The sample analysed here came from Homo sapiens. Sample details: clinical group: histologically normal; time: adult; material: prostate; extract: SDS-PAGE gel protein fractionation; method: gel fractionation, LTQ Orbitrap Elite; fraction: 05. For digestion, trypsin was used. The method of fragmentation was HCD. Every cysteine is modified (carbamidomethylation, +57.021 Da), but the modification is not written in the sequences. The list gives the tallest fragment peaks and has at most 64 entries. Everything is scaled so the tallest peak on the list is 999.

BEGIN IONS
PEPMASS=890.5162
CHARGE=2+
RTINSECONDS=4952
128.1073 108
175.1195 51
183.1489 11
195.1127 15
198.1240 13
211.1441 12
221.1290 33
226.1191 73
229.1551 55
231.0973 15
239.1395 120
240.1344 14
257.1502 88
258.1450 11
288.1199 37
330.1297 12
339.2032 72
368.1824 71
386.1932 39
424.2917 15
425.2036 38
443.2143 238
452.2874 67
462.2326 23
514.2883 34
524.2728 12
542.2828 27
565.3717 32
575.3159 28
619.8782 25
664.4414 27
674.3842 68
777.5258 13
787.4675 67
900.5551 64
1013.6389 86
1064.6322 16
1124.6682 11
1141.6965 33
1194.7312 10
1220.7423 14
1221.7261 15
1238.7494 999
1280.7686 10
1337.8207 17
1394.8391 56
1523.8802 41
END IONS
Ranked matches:
1. [Acetyl]-ITEGVPQLLIVLTADR (confident, 99%)
Error: +2.0 ppm | Matched intensity: 94% | Cleavages seen: 12 of 15 | Species: Homo sapiens | Residues whose order the peaks leave open: I1-T2, T13-D15
Explained peaks:
a1	128.1073
y1	175.1195
int. PQ-CO	198.1240
int. PQ	226.1191
a2	229.1551
int. TE	231.0973
b2-H2O	239.1395
b2	257.1502
int. TEG	288.1199
int. PQL	339.2032
b3-H2O	368.1824
b3	386.1932
b4-H2O	425.2036
b4	443.2143
int. PQLL	452.2874
y4	462.2326
a5	514.2883
b5-H2O	524.2728
b5	542.2828
int. PQLLI	565.3717
y5	575.3159
y11^2	619.8782
int. PQLLIV	664.4414
y6	674.3842
y7	787.4675
y8	900.5551
y9	1013.6389
y10-NH3	1124.6682
y10	1141.6965
y11-H2O	1220.7423
y11-NH3	1221.7261
y11	1238.7494
y12	1337.8207
y13	1394.8391
y14	1523.8802